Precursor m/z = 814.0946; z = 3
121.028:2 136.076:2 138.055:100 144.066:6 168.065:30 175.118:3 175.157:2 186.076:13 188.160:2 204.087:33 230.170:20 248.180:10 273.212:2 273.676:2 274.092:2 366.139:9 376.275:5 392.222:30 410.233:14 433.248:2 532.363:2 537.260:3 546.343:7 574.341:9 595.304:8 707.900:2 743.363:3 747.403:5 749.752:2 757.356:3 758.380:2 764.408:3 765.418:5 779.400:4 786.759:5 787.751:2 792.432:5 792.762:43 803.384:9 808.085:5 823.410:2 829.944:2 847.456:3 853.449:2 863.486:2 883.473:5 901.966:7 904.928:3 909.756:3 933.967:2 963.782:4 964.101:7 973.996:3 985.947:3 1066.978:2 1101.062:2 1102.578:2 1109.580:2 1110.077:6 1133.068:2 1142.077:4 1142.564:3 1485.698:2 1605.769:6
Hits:
1) ESK(+229.16)PPDSSK(+229.16)DEC(+57.02)M(+15.99)VK(+229.16) 0.65
Observed mass: 2439.262 Da
Peak assignments: 376.275 = y1 | 779.400 = y9^2+ | 933.967 = y12^2+ | 574.341 = b3 | 883.473 = b6 | 707.900 = b9^2+ | 765.418 = b10^2+ | 829.944 = b11^2+ | 847.456 = y5-CH4SO | 747.403 = y9-CH4SO^2+ | 901.966 = y12-CH4SO^2+ | 546.343 = a3 | 792.762 = p-CH4SO^3+ | 808.085 = p-H2O^3+ | 230.170 = intact tag

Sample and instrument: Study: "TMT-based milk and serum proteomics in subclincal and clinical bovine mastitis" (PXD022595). Sample origin: Bos taurus. BCA protein assay; 35 µg protein reduced (DTT), alkylated (IAA), acetone-precipitated, trypsin-digested; TMT sixplex labelling with pooled internal standard; DDA LC-MS/MS on Q Exactive. Recorded for this sample: material: serum. Peptides were produced with trypsin as the protease. Spectra were acquired on Q Exactive.